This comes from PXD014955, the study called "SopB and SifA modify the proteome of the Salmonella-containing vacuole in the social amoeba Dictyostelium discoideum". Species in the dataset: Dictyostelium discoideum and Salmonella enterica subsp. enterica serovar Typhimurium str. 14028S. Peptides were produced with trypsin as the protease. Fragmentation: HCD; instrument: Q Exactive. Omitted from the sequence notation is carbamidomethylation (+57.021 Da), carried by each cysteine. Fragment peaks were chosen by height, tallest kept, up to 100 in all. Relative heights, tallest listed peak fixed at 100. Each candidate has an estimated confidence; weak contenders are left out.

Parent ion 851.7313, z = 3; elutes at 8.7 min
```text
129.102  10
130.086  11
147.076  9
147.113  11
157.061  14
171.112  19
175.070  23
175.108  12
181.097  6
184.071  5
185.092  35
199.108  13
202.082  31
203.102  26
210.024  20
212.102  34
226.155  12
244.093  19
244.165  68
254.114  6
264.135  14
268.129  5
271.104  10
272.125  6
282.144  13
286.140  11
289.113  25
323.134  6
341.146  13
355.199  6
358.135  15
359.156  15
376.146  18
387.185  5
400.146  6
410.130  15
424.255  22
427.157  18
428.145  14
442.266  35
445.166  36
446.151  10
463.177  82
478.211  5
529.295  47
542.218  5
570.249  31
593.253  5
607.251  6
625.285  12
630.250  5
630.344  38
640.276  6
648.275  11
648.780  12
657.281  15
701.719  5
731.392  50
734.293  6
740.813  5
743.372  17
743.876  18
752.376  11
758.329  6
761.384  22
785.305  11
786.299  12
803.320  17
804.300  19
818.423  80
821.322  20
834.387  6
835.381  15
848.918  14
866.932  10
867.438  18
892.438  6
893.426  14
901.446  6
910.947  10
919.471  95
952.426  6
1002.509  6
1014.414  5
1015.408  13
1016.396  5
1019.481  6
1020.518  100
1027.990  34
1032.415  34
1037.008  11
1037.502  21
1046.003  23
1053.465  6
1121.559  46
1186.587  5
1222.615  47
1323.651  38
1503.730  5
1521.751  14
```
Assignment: SSSNSPSSSPNPTTTTTTSTTSPTPK (0.99)
Mods: none
Calculated mass: 2552.1726 Da
Share of listed intensity explained: 77%
Protein: RNase P protein subunit (drpp25, Q54U04)
Residues: 344-369
Observed mass: 2552.172 Da
Identified fragments: {"129.102": "y1-H2O", "130.086": "y1-NH3", "147.076": "a2", "147.113": "y1", "157.061": "b2-H2O", "171.112": "internal PT-CO", "175.070": "b2", "175.108": "internal TT-CO", "181.097": "internal PT-H2O", "184.071": "internal SN-H2O", "185.092": "internal SP", "199.108": "internal PT", "202.082": "internal SN", "203.102": "internal TT", "212.102": "internal PN", "226.155": "y2-H2O", "244.093": "b3-H2O", "244.165": "y2", "254.114": "internal SPS-H2O", "268.129": "internal TSP-H2O", "271.104": "internal SSN-H2O", "272.125": "internal SPS", "286.140": "internal TSP", "289.113": "internal SSN", "358.135": "b4-H2O", "359.156": "internal SPSS", "376.146": "b4", "387.185": "internal TTSP", "424.255": "y4-H2O", "442.266": "y4", "445.166": "b5-H2O", "446.151": "b5-NH3", "463.177": "b5", "529.295": "y5", "542.218": "b6-H2O", "570.249": "internal PSSSPN", "630.344": "y6", "731.392": "y7", "734.293": "b8", "752.376": "y15-H2O++", "761.384": "y15++", "803.320": "b9-H2O", "804.300": "b9-NH3", "818.423": "y8", "821.322": "b9", "866.932": "y17++", "867.438": "y17++ isotope", "919.471": "y9", "1002.509": "y10-H2O", "1014.414": "b11-H2O", "1020.518": "y10", "1032.415": "b11", "1037.008": "y21-H2O++", "1037.502": "y21-NH3++", "1046.003": "y21++", "1121.559": "y11", "1222.615": "y12", "1323.651": "y13", "1521.751": "y15"}